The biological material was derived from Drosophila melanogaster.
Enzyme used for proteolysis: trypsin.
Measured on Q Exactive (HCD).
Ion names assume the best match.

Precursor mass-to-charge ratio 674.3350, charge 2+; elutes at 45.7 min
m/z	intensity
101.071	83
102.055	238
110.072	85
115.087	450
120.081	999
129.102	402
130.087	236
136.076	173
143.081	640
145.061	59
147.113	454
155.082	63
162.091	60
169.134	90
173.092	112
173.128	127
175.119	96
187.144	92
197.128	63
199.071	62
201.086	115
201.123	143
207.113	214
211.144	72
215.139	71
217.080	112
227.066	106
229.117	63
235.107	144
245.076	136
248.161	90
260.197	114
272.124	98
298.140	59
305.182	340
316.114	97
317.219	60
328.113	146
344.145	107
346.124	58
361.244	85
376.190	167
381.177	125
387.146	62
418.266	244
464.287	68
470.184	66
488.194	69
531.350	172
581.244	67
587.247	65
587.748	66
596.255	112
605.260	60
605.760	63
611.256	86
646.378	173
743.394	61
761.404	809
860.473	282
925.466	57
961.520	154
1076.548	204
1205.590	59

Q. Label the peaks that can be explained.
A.
147.113: y1 +K
248.161: y2 +T
305.182: y3 +G
418.266: y4 +L
531.350: y5 +I
646.378: y6 +D
761.404: y7 +N(deam)
860.473: y8 +V
961.520: y9 +T
1076.548: y10 +D
1205.590: y11 +E
143.081: b2 +AA
272.124: b3 +E
488.194: b5 +DT
129.102: y1-H2O
130.087: y1-NH3
743.394: y7-H2O
470.184: b5-H2O
115.087: a2
173.092: int AE-CO
173.128: int TV-CO
199.071: int DT-H2O
201.086: int AE
201.123: int TV
217.080: int DT
227.066: int ED-H2O
229.117: int DI
245.076: int ED
316.114: int AED
328.113: int EDT-H2O
344.145: int N(deam)DI
346.124: int EDT
102.055: imm E

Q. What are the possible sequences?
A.
  AAEDTVN(deam)DILGTK - high, 99%

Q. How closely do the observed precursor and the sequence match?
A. The computed m/z is 674.3355; the error is therefore -0.8 ppm.

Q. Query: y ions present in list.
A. y1, y2, y3, y4, y5, y6, y7, y8, y9, y10 and y11.

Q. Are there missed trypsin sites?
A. None present.